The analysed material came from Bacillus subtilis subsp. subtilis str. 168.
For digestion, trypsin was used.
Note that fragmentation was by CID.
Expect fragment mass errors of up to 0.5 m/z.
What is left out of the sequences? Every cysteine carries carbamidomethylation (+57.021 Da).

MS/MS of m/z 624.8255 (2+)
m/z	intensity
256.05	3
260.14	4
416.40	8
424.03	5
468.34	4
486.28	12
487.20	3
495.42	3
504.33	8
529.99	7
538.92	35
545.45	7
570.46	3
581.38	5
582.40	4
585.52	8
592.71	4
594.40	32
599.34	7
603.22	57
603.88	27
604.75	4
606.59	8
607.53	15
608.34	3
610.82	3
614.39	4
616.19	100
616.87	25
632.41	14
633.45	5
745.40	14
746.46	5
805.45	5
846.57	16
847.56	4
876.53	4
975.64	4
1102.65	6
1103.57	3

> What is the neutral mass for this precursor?
1247.636 Da, calculated as (m/z − 1.00728) × 2.

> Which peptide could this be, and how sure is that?
- (+43.01)-ETETLSERLK, strong

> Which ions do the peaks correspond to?
b2-H2O at 256.05, y2 at 260.14, y3 at 416.40, y7++ at 424.03, b4-H2O at 486.28, b4-H2O isotope at 487.20, b4 at 504.33, y9++ at 538.92, y4 at 545.45, b5-H2O at 599.34, y5-H2O at 614.39, parent-H2O++ at 616.19, y5 at 632.41, y5 isotope at 633.45, y6 at 745.40, y6 isotope at 746.46, a7 at 805.45, y7 at 846.57, y7 isotope at 847.56, y8 at 975.64, b9 at 1102.65, b9 isotope at 1103.57

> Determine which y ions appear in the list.
y2, y3, y4, y5, y6, y7, y8 and y9.

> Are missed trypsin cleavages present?
1, on the C-terminal side of R8.